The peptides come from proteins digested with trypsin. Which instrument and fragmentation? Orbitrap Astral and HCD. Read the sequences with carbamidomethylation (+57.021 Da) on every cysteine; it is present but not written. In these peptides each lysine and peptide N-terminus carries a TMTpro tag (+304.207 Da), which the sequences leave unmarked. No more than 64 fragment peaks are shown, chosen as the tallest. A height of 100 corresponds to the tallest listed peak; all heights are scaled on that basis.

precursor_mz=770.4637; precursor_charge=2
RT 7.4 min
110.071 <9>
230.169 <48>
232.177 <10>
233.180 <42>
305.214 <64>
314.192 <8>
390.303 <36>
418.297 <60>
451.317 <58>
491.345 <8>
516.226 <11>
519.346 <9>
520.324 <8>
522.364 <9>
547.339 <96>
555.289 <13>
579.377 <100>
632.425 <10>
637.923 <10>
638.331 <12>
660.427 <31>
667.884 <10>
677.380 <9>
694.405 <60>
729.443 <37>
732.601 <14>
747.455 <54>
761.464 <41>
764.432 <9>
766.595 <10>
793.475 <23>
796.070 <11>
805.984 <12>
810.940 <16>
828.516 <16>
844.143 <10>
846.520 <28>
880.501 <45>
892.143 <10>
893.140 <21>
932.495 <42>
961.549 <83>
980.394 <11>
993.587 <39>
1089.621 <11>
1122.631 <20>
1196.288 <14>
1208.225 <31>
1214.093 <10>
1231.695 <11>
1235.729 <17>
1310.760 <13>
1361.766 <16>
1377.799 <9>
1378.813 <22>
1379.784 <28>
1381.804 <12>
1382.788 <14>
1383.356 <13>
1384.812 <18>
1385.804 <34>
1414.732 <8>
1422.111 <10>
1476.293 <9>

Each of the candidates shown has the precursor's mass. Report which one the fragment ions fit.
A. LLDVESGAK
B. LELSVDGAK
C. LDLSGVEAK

Candidate B, LELSVDGAK. Number of matched b and y ions: 7 for A, 15 for B and 5 for C.

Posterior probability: 99%
Labelled peaks:
| m/z | ion |
|---|---|
| 579.377 | y3 |
| 547.339 | b2 |
| 961.549 | b6 |
| 305.214 | tag ion |
| 418.297 | b1 |
| 694.405 | y4 |
| 451.317 | y1 |
| 747.455 | b4 |
| 880.501 | y6 |
| 761.464 | precursor-H2O^2+ |
| 993.587 | y7 |
| 729.443 | b4-H2O |
| 390.303 | a1 |
| 660.427 | b3 |
| 846.520 | b5 |
| 793.475 | y5 |
| 1122.631 | y8 |
| 828.516 | b5-H2O |
| 1089.621 | b8 |
| 632.425 | a3 |
| 519.346 | a2 |
| 522.364 | y2 |
| 677.380 | y4-NH3 |